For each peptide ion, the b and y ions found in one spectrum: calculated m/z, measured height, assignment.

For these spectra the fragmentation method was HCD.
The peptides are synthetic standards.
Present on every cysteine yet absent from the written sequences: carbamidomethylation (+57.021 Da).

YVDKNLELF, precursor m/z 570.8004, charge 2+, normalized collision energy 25
166.086 86 y1
263.139 27 b2
279.170 51 y2
367.198 1 b6 2+
378.166 3 b3
408.213 2 y3
431.719 22 b7 2+
488.261 12 b8 2+
506.261 3 b4
620.304 4 b5
733.388 14 b6
763.435 4 y6
862.430 100 b7
878.462 54 y7
975.515 51 b8
977.530 19 y8

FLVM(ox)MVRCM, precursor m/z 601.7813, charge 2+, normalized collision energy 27
150.058 12 y1
261.160 82 b2
310.089 10 y2
360.228 20 b3
466.190 13 y3
471.705 42 y7 2+
527.256 9 b8 2+
528.247 9 y8 2+
565.258 21 y4
696.299 53 y5
843.334 100 y6
893.474 10 b7
942.403 98 y7
1055.487 12 y8

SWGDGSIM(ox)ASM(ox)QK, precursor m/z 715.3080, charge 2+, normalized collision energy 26
147.113 6 y1
274.119 84 b2
275.171 6 y2
331.140 9 b3
420.701 2 y7 2+
422.207 12 y3
446.167 14 b4
492.728 3 y9 2+
503.188 3 b5
509.239 22 y4
550.242 3 y10 2+
578.752 26 y11 2+
580.276 31 y5
590.221 3 b6
671.792 13 y12 2+
703.305 4 b7
727.311 41 y6
840.395 23 y7
850.340 3 b8
927.427 15 y8
984.449 33 y9
1099.476 16 y10
1156.497 100 y11
1283.503 1 b12